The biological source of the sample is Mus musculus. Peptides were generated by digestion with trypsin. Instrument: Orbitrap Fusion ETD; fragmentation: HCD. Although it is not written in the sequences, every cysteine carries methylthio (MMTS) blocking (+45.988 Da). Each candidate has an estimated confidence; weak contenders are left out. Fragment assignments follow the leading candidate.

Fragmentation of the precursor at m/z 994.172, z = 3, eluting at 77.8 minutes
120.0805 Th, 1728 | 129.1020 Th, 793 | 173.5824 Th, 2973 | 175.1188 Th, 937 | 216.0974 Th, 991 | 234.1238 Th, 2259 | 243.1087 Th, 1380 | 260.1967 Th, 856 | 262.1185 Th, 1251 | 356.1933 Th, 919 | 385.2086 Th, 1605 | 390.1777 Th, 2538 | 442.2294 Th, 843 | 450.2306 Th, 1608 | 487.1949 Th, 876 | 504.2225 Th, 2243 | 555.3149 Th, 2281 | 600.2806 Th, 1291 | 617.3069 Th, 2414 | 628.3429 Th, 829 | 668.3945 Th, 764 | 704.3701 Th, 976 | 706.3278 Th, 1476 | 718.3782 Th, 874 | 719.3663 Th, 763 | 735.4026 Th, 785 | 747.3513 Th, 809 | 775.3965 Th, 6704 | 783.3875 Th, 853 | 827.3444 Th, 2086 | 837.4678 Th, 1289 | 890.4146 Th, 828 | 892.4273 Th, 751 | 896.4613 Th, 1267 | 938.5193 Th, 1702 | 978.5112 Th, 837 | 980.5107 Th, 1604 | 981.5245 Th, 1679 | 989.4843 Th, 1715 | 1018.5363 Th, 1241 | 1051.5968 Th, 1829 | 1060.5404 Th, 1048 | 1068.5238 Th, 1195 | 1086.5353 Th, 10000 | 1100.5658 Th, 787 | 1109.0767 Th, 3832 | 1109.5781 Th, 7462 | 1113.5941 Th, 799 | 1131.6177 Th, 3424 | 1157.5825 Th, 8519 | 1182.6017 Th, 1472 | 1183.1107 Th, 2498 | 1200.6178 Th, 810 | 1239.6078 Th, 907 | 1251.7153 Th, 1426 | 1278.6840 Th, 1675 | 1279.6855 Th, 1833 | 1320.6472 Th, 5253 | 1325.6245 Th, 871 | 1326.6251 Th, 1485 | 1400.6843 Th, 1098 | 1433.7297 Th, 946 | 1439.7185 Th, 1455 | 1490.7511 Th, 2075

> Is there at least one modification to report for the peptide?
Negative.

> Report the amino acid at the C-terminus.
Residue: lysine (K).

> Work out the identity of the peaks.
imm(F) (120.08) | y1-H2O (129.10) | a2 (234.12) | y2 (260.20) | b2 (262.12) | internal QNI (356.19) | b3 (390.18) | b4-NH3 (487.19) | b4 (504.22) | b5-NH3 (600.28) | b5 (617.31) | y6 (706.33) | b6-NH3 (747.35) | y8 (892.43) | y9 (989.48) | y20++ (1060.54) | y10-H2O (1068.52) | y10 (1086.54) | y21-NH3++ (1100.57) | y21++ (1109.08) | y21++ iso1 (1109.58) | y22++ (1182.60) | y22++ iso1 (1183.11) | y13 (1400.68) | y26++ (1433.73) | precursor++ (1490.75)

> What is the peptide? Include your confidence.
NFQNIFPPSATLHLSNIPPSVSEDDLK (confidence 99%)

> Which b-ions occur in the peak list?
b2, b3, b4 and b5.

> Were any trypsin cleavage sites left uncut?
No.

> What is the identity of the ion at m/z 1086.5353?
The signal at m/z 1086.5353 corresponds to y10, namely the last 10 residues (PPSVSEDDLK), charge 1+.